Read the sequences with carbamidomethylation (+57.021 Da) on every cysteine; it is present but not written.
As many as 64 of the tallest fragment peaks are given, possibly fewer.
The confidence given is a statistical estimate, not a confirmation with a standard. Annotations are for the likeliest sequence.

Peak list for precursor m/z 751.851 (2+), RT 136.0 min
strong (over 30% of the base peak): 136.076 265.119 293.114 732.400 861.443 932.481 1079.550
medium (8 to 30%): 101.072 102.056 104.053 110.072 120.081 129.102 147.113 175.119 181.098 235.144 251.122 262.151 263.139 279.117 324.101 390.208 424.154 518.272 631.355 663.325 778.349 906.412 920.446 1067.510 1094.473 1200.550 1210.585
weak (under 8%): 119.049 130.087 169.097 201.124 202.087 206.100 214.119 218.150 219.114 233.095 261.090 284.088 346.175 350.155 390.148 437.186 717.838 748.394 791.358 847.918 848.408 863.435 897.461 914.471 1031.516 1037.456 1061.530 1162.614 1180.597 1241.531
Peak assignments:
| m/z | ion |
|---|---|
| 175.119 | y_1 +R |
| 262.151 | y_2 +S |
| 390.208 | y_3 +Q |
| 518.272 | y_4 +Q |
| 631.355 | y_5 +L |
| 732.400 | y_6 +T |
| 861.443 | y_7 +Q[Deamidated] |
| 932.481 | y_8 +A |
| 1079.550 | y_9 +F |
| 1210.585 | y_10 +M |
| 293.114 | b_2 +YE |
| 424.154 | b_3 +M |
| 914.471 | y_8-H2O |
| 1061.530 | y_9-H2O |
| 265.119 | a_2 |
| 219.114 | int(FA) |
| 233.095 | int(EM-CO) |
| 251.122 | int(MF-CO) |
| 261.090 | int(EM) |
| 279.117 | int(MF) |
| 350.155 | int(MFA) |
| 101.072 | immonium Q |
| 102.056 | immonium E |
| 104.053 | immonium M |
| 120.081 | immonium F |
| 136.076 | immonium Y |
Peptide: YEMFAQ[Deamidated]TLQQSR
Estimated confidence: 99%
PTMs: deamidation on Q6; Chemical formula: C65H99N17O22S; Theoretical neutral mass: 1501.6871 Da; Intensity explained: 70%; Bond coverage: 10 of 11; Protein: Transitional endoplasmic reticulum ATPase (VCP, P55072); Organism: Homo sapiens; Measured neutral mass: 1501.687 Da

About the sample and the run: The specimen is from Homo sapiens. Which fragmentation method? HCD.